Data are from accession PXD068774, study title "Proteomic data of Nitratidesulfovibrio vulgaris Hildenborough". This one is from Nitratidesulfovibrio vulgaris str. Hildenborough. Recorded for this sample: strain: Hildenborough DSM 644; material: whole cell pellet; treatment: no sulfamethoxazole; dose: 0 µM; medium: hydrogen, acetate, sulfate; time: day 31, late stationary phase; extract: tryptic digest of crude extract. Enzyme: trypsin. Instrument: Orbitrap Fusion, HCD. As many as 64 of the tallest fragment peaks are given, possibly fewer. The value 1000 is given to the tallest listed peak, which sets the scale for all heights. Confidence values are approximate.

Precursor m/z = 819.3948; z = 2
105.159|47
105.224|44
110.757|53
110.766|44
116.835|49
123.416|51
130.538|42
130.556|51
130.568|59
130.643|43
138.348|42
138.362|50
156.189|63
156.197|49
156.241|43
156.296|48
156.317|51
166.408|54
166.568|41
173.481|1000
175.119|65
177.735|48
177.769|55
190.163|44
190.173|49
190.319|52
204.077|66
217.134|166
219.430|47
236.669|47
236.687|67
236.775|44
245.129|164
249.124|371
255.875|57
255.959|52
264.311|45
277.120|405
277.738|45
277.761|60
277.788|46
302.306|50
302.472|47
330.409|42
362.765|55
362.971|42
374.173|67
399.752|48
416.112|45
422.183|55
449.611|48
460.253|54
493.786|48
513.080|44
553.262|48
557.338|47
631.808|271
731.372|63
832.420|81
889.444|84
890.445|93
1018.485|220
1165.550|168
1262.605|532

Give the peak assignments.
175.119 (y1+), 460.253 (y4+), 731.372 (y7+), 832.420 (y8+), 889.444 (y9+), 1018.485 (y10+), 1165.550 (y11+), 1262.605 (y12+), 631.808 (y12++), 277.120 (b2+), 249.124 (a2+), 374.173 (internal PFE), 890.445 (y9+ isotope)

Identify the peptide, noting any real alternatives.
EFVPFEGTAAELGDR (confidence 99%)